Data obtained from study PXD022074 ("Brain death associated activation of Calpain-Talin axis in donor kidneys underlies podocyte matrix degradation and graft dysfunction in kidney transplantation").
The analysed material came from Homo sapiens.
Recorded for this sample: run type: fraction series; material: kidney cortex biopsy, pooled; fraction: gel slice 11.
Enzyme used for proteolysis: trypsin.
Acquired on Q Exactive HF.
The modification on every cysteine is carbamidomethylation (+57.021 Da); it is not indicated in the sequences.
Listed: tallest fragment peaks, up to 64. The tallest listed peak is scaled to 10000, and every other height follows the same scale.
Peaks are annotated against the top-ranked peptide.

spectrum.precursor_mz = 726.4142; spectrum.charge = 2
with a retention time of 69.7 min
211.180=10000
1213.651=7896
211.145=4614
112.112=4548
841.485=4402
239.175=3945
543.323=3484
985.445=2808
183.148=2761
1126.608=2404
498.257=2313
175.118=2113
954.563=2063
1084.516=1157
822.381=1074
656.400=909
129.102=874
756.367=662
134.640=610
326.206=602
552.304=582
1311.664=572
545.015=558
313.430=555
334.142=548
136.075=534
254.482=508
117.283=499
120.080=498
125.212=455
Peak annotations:
- y1, 175.118
- y5, 543.323
- y6, 656.400
- y8, 841.485
- y9, 954.563
- y11, 1126.608
- y12, 1213.651
- b2, 239.175
- b3, 326.206
- b5, 498.257
- a2, 211.180
- int LP-CO, 183.148
- int LP, 211.145
Likeliest peptide: [Delta:H(2)C(2)]-VLSGDLGQLPTGIR [0.75]
Precursor neutral mass: 1450.814 Da